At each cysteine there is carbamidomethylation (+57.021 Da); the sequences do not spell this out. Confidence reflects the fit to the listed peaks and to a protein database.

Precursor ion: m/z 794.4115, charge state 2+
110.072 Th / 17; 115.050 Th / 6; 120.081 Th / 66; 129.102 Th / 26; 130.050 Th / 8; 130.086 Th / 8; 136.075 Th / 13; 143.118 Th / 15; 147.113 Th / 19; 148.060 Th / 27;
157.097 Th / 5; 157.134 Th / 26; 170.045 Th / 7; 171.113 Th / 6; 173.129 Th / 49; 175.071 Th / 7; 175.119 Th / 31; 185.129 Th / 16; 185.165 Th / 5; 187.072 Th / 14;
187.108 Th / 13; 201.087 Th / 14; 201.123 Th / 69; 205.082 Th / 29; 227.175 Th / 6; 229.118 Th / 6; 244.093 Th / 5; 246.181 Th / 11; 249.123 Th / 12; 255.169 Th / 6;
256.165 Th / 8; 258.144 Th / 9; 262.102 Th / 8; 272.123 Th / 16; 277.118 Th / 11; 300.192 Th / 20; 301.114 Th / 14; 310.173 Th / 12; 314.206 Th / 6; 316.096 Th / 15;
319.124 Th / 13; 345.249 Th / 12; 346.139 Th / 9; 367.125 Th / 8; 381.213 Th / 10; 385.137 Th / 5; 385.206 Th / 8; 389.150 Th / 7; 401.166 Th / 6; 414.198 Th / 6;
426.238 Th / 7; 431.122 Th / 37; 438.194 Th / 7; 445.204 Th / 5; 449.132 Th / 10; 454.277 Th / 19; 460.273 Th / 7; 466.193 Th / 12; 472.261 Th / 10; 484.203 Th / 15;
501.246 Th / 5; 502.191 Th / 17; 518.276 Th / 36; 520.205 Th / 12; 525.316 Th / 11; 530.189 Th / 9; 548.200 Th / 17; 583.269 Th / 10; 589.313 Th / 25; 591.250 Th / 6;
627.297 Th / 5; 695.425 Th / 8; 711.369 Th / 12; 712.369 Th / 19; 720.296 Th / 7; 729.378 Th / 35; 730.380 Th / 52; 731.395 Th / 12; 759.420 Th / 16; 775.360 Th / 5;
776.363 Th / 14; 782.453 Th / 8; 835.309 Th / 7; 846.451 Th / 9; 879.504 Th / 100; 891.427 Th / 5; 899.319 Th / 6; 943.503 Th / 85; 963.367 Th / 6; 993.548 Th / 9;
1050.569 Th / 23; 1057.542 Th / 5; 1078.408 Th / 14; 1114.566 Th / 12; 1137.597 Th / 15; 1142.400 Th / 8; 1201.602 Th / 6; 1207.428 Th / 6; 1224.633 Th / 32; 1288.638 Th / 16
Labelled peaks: 175.119 [y(1)] | 518.276 [y(4)] | 589.313 [y(5)] | 759.420 [y(7)] | 846.451 [y(8)] | 943.503 [y(9)] | 1057.542 [y(10)] | 1114.566 [y(11)] | 1201.602 [y(12)] | 1288.638 [y(13)] | 201.123 [b(2)] | 300.192 [b(3)] | 454.277 [y(4)-CH4SO] | 501.246 [y(4)-NH3] | 525.316 [y(5)-CH4SO] | 695.425 [y(7)-CH4SO] | 782.453 [y(8)-CH4SO] | 879.504 [y(9)-CH4SO] | 993.548 [y(10)-CH4SO] | 1050.569 [y(11)-CH4SO] | 1137.597 [y(12)-CH4SO] | 1224.633 [y(13)-CH4SO] | 173.129 [a(2)] | 258.144 [SGL internal] | 426.238 [PSGLA internal]
First choice: SLVSSGNPSGLAPM[Oxidation]VR [high, 99%]
PTMs: oxidation on M14; Molecular formula: C66H114N20O23S; Monoisotopic mass: 1586.8086 Da; Matched intensity: 40%; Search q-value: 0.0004; Species: Spodoptera frugiperda; Precursor neutral mass: 1586.808 Da; Residues the ladder does not order: S1-L2, G10-L11, P13-V15

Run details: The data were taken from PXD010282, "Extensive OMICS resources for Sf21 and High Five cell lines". The study's record names Spodoptera frugiperda and Trichoplusia ni. Conditions of this sample: strain: Sf21; material: cells; extract: tryptic peptides, high pH reversed-phase prefractionated; method: MaxQuant Andromeda peak list, HCD FTMS. Peptides were generated by digestion with trypsin. Fragments with a clear isotope pattern were recalculated as singly charged ions.